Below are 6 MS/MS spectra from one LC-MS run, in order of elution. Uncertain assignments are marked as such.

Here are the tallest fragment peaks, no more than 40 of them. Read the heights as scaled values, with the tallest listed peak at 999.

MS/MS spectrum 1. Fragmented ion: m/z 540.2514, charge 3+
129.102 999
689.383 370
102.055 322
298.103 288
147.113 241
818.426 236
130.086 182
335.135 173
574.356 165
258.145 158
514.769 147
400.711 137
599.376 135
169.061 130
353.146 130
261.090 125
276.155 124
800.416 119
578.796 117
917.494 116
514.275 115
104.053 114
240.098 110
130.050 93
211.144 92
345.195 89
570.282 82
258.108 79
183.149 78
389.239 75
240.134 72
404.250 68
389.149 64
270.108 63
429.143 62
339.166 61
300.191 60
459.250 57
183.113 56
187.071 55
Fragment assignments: 147.113 -> y1+; 276.155 -> y2+; 404.250 -> y3+; 574.356 -> y5+; 800.416 -> y7+; 400.711 -> y7++; 514.275 -> y9++; 578.796 -> y10++; 187.071 -> b2+; 129.102 -> y1-H2O+; 130.086 -> y1-NH3+; 258.145 -> y2-H2O+; 570.282 -> y10-NH3++; 169.061 -> b2-H2O+; 298.103 -> b3-H2O+; 102.055 -> a1+; 240.098 -> internal EQ-H2O; 258.108 -> internal EQ; 104.053 -> immonium M
Sequence: EGEM(+15.99)EQVEN(-17.03)GLKEK, weak, 40%; something else, weak, 60%

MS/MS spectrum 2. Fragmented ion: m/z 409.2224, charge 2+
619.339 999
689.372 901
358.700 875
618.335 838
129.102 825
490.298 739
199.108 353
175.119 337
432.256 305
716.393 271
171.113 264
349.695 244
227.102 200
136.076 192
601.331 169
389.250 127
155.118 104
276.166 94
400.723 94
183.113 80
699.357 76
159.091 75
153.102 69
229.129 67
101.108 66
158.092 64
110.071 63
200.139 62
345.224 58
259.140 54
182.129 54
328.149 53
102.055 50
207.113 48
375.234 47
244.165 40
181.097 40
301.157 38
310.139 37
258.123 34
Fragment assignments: 175.119 -> y1+; 276.166 -> y2+; 389.250 -> y3+; 490.298 -> y4+; 619.339 -> y5+; 716.393 -> y6+; 358.700 -> y6++; 199.108 -> b2+; 328.149 -> b3+; 158.092 -> y1-NH3+; 259.140 -> y2-NH3+; 601.331 -> y5-H2O+; 349.695 -> y6-H2O++; 181.097 -> b2-H2O+; 310.139 -> b3-H2O+; 171.113 -> a2+; 227.102 -> internal PE; 102.055 -> immonium E
Sequence: TPETLTR, very strong, 99%

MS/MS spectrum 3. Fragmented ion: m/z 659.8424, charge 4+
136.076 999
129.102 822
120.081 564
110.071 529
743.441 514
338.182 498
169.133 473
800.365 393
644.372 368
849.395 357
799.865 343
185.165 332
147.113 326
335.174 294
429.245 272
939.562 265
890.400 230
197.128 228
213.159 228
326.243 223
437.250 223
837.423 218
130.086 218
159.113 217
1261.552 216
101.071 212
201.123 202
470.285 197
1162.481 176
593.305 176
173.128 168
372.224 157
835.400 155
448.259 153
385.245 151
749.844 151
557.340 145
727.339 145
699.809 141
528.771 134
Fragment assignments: 147.113 -> y1+; 372.224 -> y3+; 429.245 -> y4+; 557.340 -> y5+; 644.372 -> y6+; 743.441 -> y7+; 939.562 -> y9+; 470.285 -> y9++; 201.123 -> b2+; 338.182 -> b3+; 437.250 -> b4+; 799.865 -> b14++; 849.395 -> b15++; 129.102 -> y1-H2O+; 130.086 -> y1-NH3+; 173.128 -> a2+; 169.133 -> internal VP-CO; 185.165 -> internal VL-CO; 197.128 -> internal VP; 213.159 -> internal VL; 101.071 -> immonium Q; 110.071 -> immonium H; 120.081 -> immonium F; 800.365 -> b14++ 13C
Sequence: SLHVLDTFDGH(+57.02)FDGVPVVSKGPQK, very weak, 25%; something else, moderate, 75%

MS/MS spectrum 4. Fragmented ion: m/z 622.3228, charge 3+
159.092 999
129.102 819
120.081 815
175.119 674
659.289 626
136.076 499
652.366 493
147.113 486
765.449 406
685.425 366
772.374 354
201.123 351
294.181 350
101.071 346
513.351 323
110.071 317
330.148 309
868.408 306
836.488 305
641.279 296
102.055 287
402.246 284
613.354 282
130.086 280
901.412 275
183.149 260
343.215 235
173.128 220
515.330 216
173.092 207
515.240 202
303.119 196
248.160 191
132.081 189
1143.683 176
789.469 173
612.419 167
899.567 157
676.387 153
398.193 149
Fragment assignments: 147.113 -> y1+; 294.181 -> y2+; 652.366 -> y6+; 765.449 -> y7+; 836.488 -> y8+; 303.119 -> b2+; 659.289 -> b5+; 330.148 -> b5++; 772.374 -> b6+; 901.412 -> b7+; 515.240 -> b8++; 129.102 -> y1-H2O+; 130.086 -> y1-NH3+; 398.193 -> b3-H2O+; 641.279 -> b5-H2O+; 173.092 -> internal TA; 173.128 -> internal LS-CO; 201.123 -> internal LS; 101.071 -> immonium Q; 102.055 -> immonium E; 110.071 -> immonium H; 120.081 -> immonium F
Sequence: (+27.99)-HHLQDLEQALSTAVFK, moderate, 80%; something else, very weak, 20%

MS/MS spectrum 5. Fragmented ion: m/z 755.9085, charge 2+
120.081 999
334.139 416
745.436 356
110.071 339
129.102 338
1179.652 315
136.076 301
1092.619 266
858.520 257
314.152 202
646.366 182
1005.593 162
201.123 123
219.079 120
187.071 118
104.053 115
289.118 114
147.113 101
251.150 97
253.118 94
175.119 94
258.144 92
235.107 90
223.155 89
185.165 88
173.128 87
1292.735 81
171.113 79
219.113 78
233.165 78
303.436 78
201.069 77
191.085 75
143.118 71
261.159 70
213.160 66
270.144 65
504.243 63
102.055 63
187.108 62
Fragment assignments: 646.366 -> y5+; 745.436 -> y6+; 858.520 -> y7+; 1005.593 -> y8+; 1092.619 -> y9+; 1179.652 -> y10+; 1292.735 -> y11+; 219.079 -> b2+; 261.159 -> y2-H2O+; 201.069 -> b2-H2O+; 314.152 -> b3-H2O+; 191.085 -> a2+; 173.128 -> internal SL-CO; 185.165 -> internal IV-CO; 201.123 -> internal SL; 213.160 -> internal IV; 235.107 -> internal SF; 104.053 -> immonium M; 120.081 -> immonium F
Sequence: MSLSSFIVNRPFL, very strong, 99%

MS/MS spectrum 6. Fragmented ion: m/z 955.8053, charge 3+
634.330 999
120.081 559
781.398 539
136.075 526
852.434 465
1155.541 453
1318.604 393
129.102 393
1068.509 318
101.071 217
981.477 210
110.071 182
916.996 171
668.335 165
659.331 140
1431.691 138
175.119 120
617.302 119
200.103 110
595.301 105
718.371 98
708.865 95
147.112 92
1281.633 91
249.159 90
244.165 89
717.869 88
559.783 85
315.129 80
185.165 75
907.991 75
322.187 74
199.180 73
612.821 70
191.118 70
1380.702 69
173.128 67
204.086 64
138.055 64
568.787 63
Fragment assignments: 175.119 -> y1+; 322.187 -> y2+; 634.330 -> y5+; 781.398 -> y6+; 852.434 -> y7+; 981.477 -> y8+; 1068.509 -> y9+; 1155.541 -> y10+; 1318.604 -> y11+; 1431.691 -> y12+; 568.787 -> b8++; 668.335 -> b10++; 717.869 -> b11++; 617.302 -> y5-NH3+; 559.783 -> b8-H2O++; 595.301 -> b9-H2O++; 659.331 -> b10-H2O++; 708.865 -> b11-H2O++; 199.180 -> a2+; 200.103 -> internal AQ; 315.129 -> internal DAQ; 101.071 -> immonium Q; 120.081 -> immonium F; 136.075 -> immonium Y; 718.371 -> b11++ 13C
Sequence: LLDK(+162.05)FIEDAQVLYSSEAFPTNFR, strong, 85%; something else, very weak, 15%

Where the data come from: Protease for the digest: trypsin. Instrument for these spectra: Q Exactive HF-X.